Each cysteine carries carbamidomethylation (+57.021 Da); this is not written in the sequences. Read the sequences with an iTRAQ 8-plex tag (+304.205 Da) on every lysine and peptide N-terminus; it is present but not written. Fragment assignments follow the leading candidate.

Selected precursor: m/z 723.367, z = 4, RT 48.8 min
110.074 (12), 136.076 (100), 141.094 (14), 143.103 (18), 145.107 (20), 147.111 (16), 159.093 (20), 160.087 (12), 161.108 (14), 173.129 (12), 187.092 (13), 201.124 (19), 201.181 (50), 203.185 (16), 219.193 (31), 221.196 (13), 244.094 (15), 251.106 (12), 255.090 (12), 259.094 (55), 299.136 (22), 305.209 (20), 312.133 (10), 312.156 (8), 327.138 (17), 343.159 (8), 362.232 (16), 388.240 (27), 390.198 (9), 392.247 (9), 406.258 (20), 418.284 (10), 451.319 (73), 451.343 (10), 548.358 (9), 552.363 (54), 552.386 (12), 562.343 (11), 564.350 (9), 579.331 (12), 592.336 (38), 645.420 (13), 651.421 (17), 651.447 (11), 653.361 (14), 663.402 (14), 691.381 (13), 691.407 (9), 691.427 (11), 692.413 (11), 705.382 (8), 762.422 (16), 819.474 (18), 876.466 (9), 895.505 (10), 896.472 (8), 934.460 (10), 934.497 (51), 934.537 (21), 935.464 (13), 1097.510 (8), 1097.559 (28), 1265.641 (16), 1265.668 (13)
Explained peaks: 451.319 is y1+ +K, 552.363 is y2+ +T, 651.447 is y3+ +V, 895.505 is y5+ +N[+0.9840]E, 406.258 is b1+ +T, 592.336 is b2+ +W, 691.407 is b3+ +V, 819.474 is b4+ +Q, 934.497 is b5+ +D, 1097.559 is b6+ +Y, 1265.641 is b8-H2O+, 564.350 is a2+, 663.402 is a3+, 343.159 is int VQD, 136.076 is imm(Y), 159.093 is imm(W)
Peptide candidates:
1. TWVQDYVSLYYASDN[+0.9840]EVTK [0.70]
2. TWVQDYVSLYYASDNEVTK with an M+1 precursor [0.25]
The extra dalton could be deamidation or an isotope peak.
Precursor neutral mass: 2889.439 Da

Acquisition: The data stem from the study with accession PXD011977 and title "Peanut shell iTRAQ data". This sample is of Arachis hypogaea origin. Sample conditions: run type: fraction series; material: shell; extract: high-pH reversed-phase peptide fraction; itraq channels: mixed treatment conditions. The enzyme used for digestion was trypsin. Data were collected on TripleTOF 5600.